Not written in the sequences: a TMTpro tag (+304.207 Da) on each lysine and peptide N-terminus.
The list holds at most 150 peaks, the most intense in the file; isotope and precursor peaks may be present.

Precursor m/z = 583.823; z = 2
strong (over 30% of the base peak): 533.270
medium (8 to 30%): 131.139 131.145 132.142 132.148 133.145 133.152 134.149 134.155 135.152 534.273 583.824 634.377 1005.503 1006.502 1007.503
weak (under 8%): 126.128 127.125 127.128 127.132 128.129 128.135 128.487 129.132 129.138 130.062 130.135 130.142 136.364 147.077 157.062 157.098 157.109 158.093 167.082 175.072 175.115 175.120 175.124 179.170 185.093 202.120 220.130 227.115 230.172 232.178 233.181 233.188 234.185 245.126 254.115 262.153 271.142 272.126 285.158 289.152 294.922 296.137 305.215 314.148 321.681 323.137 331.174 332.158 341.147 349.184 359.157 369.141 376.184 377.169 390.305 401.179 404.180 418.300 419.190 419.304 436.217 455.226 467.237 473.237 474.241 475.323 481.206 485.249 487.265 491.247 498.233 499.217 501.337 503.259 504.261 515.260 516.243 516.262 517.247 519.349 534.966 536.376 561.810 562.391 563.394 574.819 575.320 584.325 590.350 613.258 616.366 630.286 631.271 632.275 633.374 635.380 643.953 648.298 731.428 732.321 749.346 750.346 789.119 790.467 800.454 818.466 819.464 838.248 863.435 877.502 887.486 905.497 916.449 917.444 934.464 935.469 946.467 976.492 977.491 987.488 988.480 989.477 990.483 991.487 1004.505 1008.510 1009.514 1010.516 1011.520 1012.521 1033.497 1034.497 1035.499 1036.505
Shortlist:
1) ITDPSSSR: firm, 99%
Modifications: only the fixed ones
Intensity explained: 81%
Cleavages seen: 7 of 7
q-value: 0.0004
Source protein: Lymphocyte antigen 6H (Ly6h, Q9WUC3)
Organism: Mus musculus
Ions assigned: 533.270 = y5, 634.377 = b3, 132.148 = reporter ion, 133.152 = reporter ion, 134.155 = reporter ion, 135.152 = reporter ion, 132.142 = reporter ion, 131.145 = reporter ion, 133.145 = reporter ion, 134.149 = reporter ion, 534.273 = y5 iso1, 131.139 = reporter ion, 583.824 = precursor²⁺, 515.260 = y5-H2O, 516.243 = y5-NH3, 175.120 = y1, 584.325 = precursor²⁺ iso1, 635.380 = b3 iso1, 418.300 = b1, 158.093 = y1-NH3, 390.305 = a1, 130.135 = reporter ion, 332.158 = y3-NH3, 127.125 = reporter ion, 127.132 = reporter ion, 130.142 = reporter ion, 245.126 = y2-NH3, 305.215 = intact tag, 519.349 = b2, 129.132 = reporter ion, 254.115 = PSS-H2O internal, 349.184 = y3, 749.346 = y7, 128.129 = reporter ion, 262.153 = y2, 517.247 = y5-NH3 iso1, 129.138 = reporter ion, 126.128 = reporter ion, 272.126 = PSS internal, 128.135 = reporter ion, 419.190 = y4-NH3, 616.366 = b3-H2O, 574.819 = precursor-H2O²⁺, 185.093 = PS internal, 516.262 = y5-H2O iso1, 436.217 = y4, 359.157 = PSSS internal, 631.271 = y6-NH3, 800.454 = b5-H2O, 818.466 = b5, 157.098 = PS-CO internal, 790.467 = a5, 630.286 = y6-H2O, 157.109 = y1-H2O, 575.320 = precursor-H2O²⁺ iso1, 648.298 = y6, 167.082 = PS-H2O internal, 175.072 = SS internal, 877.502 = a6, 905.497 = b6, 419.304 = b1 iso1, 331.174 = y3-H2O, 732.321 = y7-NH3, 750.346 = y7 iso1, 819.464 = b5 iso1, 731.428 = b4, 127.128 = reporter ion, 887.486 = b6-H2O, 157.062 = SS-H2O internal, 632.275 = y6-NH3 iso1, 501.337 = b2-H2O, 147.077 = SS-CO internal

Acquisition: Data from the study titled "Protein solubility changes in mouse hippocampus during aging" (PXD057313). The sample was sourced from Mus musculus. Experimental condition: run type: fraction series; material: hippocampus; fraction: 34. The sample was digested using trypsin. Instrument and fragmentation method: Orbitrap Exploris 480, HCD.